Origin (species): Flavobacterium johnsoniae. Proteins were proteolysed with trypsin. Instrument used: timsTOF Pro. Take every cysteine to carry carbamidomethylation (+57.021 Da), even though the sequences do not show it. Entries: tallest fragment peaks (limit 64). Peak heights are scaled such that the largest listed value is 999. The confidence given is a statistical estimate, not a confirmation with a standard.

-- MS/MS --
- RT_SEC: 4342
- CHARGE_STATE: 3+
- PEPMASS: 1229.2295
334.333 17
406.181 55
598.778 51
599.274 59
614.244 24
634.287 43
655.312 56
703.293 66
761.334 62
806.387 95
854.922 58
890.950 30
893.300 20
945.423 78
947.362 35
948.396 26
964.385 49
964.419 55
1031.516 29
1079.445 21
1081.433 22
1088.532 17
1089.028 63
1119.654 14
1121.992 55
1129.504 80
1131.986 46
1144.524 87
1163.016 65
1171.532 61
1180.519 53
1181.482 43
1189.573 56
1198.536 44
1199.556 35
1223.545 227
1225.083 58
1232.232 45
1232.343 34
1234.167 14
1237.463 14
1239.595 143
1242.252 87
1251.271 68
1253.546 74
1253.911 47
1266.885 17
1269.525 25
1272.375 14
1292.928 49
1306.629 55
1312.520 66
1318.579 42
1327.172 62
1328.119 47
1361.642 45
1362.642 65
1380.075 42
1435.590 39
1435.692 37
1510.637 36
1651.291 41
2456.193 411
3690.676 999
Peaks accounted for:
1223.55 prec-NH3+++
703.29 b7
599.27 y9++ M+1
854.92 y14++
655.31 y10++
1189.57 y21++
598.78 y9++
964.39 b9
1361.64 y24++
1510.64 b14
947.36 b9-NH3
1031.52 y18++
614.24 b6-H2O
1079.45 b10
1088.53 y19++
Proposed sequence: TAESQDANFDTQTTNPANAVNSVIYNDYIHESR - 0.90
Formula: C155H233N45O60
Error: +2.8 ppm
Cleavages seen: 9 of 32
Protein: TonB-dependent receptor, plug (Fjoh_0252, A5FND7)
Position in protein: 384-416
Species: Flavobacterium johnsoniae
Neutral mass: 3684.667 Da
Stretches of unproven order: T1-A7, N8-F9, T11-Q12, P16-A19, V20-V23, Y25-R33